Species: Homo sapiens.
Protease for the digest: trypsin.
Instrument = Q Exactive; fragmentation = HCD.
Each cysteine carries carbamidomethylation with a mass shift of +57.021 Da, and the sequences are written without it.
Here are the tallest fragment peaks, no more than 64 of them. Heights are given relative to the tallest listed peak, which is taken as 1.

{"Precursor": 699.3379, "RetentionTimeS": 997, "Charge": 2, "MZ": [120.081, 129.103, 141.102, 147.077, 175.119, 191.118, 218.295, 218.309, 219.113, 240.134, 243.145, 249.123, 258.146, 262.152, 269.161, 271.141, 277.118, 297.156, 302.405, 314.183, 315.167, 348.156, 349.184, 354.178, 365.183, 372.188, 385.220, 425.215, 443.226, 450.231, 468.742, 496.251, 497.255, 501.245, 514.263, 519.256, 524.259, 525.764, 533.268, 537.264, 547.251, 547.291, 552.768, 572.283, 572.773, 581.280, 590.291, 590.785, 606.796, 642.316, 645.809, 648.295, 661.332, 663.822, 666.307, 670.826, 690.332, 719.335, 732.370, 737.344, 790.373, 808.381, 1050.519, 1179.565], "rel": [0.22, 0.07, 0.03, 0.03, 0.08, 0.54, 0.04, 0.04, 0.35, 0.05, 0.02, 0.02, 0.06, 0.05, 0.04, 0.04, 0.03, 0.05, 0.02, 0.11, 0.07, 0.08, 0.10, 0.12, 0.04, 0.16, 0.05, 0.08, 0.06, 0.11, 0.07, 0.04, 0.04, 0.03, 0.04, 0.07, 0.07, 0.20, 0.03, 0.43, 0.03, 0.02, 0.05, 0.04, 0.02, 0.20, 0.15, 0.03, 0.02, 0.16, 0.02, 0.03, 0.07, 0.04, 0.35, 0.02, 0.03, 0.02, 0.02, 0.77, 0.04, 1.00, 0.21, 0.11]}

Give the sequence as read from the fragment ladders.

Precursor m/z 699.3379, charge 2+, neutral mass 1396.661 Da.

y ladder, read from the C-terminal end, beginning with water plus a proton (19.018):
y1 175.119: +156.101 = R
y2 262.152: +87.033 = S
y3 349.184: +87.032 = S
y4 450.231: +101.047 = T
y5 537.264: +87.033 = S
y6 666.307: +129.043 = E
y7 737.344: +71.037 = A
y8 808.381: +71.037 = A
y? 1050.519: +242.138 = a gap (could be E + L/I, or K + N, in either order)
y? 1179.565: +129.046 = E
Final y -> MH+: 218.10 = a gap (could be A + F, in either order)

b ions, from the N-terminus, starting at a proton (1.007):
b2 219.113: +218.106 = a gap (could be A + F, in either order)
b3 348.156: +129.043 = E
b? 590.291: +242.135 = a gap (could be E + L/I, or K + N, in either order)
b? 661.332: +71.041 = A
b? 732.370: +71.038 = A

Partial sequence: {218.106}E{242.135}AAESTSSR.

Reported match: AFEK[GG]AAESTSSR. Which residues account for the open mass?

- AF: calculated 218.106, observed 218.106
- K[GG]: calculated 242.138, observed 242.135
Whole peptide: calculated 1396.658 Da, measured 1396.661.

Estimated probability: 99%
Interpreted peaks: Imm-F (120.081), y1 (175.119), a2 (191.118), b2 (219.113), internal FE-28 (249.123), y2 (262.152), internal FE (277.118), internal K[GG]A (314.183), b3 (348.156), y3 (349.184), internal EK[GG]-18 (354.178), internal EK[GG] (372.188), internal K[GG]AA (385.220), internal EK[GG]A-18 (425.215), internal EK[GG]A (443.226), y4 (450.231), internal EK[GG]AA (514.263), y5-18 (519.256), y9(2+) (525.764), y5 (537.264), b4-18 (572.283), y10-18(2+) (581.280), b4 (590.291), y6-18 (648.295), b5 (661.332), y11(2+) (663.822), y6 (666.307), precursor-18(2+) (690.332), y7-18 (719.335), b6 (732.370), y7 (737.344), y8-18 (790.373), y8 (808.381), y9 (1050.519), y10 (1179.565)